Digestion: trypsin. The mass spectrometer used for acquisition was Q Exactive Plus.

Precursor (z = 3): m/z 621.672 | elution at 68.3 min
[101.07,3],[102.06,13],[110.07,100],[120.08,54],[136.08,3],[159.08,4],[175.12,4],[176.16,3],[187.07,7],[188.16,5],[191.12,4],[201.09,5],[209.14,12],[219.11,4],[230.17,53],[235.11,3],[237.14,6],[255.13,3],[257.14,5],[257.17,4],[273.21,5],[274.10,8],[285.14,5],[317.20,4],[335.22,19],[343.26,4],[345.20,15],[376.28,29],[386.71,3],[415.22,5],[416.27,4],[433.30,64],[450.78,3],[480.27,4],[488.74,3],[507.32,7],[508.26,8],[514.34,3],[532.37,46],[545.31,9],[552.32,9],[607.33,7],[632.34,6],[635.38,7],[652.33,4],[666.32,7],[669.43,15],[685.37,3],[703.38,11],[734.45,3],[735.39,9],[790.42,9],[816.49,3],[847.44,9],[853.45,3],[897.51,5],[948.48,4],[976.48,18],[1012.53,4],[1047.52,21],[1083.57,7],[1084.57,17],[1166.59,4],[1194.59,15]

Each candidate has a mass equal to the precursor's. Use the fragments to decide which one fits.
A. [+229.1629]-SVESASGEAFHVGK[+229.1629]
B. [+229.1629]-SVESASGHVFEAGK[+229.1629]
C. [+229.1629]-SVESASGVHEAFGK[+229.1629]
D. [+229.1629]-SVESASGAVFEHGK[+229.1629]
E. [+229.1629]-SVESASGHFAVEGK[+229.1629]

Best fit: A
Matches among the b and y ions: 17 for A, 10 for B, 10 for C, 9 for D and 9 for E.

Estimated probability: 99%
Fragment assignments: 102.06 = E immonium, 110.07 = H immonium, 120.08 = F immonium, 159.08 = int(SA), 187.07 = int(GE), 191.12 = int(AF-CO), 201.09 = int(EA), 209.14 = int(HV-CO), 219.11 = int(AF), 230.17 = intact tag, 237.14 = int(HV), 257.14 = int(FH-CO), 274.10 = int(SGE), 285.14 = int(FH), 317.20 = b1, 335.22 = y4^2, 376.28 = y1, 416.27 = b2, 433.30 = y2, 532.37 = y3, 545.31 = b3, 607.33 = y10-H2O^2, 632.34 = b4, 666.32 = b11^2, 669.43 = y4, 685.37 = b5-H2O, 703.38 = b5, 790.42 = b6, 816.49 = y5, 847.44 = b7, 948.48 = a8, 976.48 = b8, 1047.52 = b9, 1166.59 = a10, 1194.59 = b10